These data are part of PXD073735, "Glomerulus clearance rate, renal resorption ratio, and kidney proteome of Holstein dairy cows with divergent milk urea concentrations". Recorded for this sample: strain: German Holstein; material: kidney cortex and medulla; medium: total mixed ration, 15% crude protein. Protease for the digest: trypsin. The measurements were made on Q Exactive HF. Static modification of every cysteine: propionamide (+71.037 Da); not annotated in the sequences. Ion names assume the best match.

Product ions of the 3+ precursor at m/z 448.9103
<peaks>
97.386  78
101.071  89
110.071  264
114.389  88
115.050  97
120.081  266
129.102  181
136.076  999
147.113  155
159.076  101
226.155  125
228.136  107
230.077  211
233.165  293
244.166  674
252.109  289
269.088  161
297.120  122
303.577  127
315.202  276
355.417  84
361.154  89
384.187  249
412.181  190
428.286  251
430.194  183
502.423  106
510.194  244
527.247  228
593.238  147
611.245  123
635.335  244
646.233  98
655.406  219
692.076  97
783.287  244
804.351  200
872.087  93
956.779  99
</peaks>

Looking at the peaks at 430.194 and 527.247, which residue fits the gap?
A gap of 97.053 fits proline (P), residue mass 97.053.

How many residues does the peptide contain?
Peptide length = 12 residues.

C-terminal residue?
Lysine (K)

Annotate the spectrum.
147.113 = y1 +K; 244.166 = y2 +P; 315.202 = y3 +A; 428.286 = y4 +L; 430.194 = b4; 527.247 = b5 +P; 804.351 = b7 +YN; 129.102 = y1-H2O; 226.155 = y2-H2O; 412.181 = b4-H2O; 228.136 = int(NI); 136.076 = imm(Y)

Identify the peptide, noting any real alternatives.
{"KGQ[Deamidated]DPYNILAPK": 0.95}

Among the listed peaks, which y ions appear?
y1, y2, y3 and y4.